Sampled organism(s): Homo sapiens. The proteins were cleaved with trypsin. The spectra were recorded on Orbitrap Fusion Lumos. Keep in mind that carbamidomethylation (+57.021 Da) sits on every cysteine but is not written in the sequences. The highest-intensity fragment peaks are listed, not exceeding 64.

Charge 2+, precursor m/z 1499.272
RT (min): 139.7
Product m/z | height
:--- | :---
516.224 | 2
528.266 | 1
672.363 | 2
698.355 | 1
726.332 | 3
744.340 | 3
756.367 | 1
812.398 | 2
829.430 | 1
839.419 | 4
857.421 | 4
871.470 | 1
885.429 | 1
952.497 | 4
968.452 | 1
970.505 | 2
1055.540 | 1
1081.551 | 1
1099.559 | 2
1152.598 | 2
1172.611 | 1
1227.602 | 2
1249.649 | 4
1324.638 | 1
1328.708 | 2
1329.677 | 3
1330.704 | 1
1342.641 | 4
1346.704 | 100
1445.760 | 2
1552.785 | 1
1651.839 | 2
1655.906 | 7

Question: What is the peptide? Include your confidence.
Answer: TLDGELDLLEQDPLVPPPPSQAPLSAER
Confidence: 99%

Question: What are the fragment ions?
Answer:
- 516.224: b5
- 672.363: y6
- 726.332: b7-18
- 744.340: b7
- 829.430: a8
- 839.419: b8-18
- 857.421: b8
- 871.470: y8
- 952.497: b9-18
- 970.505: b9
- 1055.540: y10
- 1081.551: b10-18
- 1099.559: b10
- 1152.598: y11
- 1227.602: b11
- 1249.649: y12
- 1324.638: b12-18
- 1328.708: y13-18
- 1329.677: y13-17
- 1342.641: b12
- 1346.704: y13
- 1445.760: y14
- 1552.785: b14
- 1651.839: b15
- 1655.906: y16

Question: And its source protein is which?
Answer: Striatin-interacting protein 2 (STRIP2, Q9ULQ0), residues 384 to 411.